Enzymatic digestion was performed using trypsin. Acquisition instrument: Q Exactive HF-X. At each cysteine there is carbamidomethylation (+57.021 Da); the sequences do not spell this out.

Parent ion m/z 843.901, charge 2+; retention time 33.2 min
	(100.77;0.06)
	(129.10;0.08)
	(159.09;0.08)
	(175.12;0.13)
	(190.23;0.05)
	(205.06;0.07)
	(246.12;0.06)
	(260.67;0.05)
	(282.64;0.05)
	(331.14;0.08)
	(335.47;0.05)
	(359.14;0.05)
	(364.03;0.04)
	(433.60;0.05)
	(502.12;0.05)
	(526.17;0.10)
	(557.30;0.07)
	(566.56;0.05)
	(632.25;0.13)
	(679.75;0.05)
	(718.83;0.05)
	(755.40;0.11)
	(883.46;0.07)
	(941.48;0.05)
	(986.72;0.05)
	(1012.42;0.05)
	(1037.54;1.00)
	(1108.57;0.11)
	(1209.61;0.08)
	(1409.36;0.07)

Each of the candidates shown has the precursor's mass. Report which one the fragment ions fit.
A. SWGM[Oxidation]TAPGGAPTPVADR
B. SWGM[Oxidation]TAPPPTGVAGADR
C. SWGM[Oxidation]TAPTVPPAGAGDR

A: SWGM[Oxidation]TAPGGAPTPVADR.

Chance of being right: 98%
Marked peaks: 175.12 is y1 | 557.30 is y5 | 755.40 is y7 | 883.46 is y9 | 1037.54 is y11 | 1108.57 is y12 | 1209.61 is y13 | 331.14 is b3 | 632.25 is b6-H2O | 246.12 is a2 | 205.06 is internal GM[Oxidation] | 159.09 is immonium W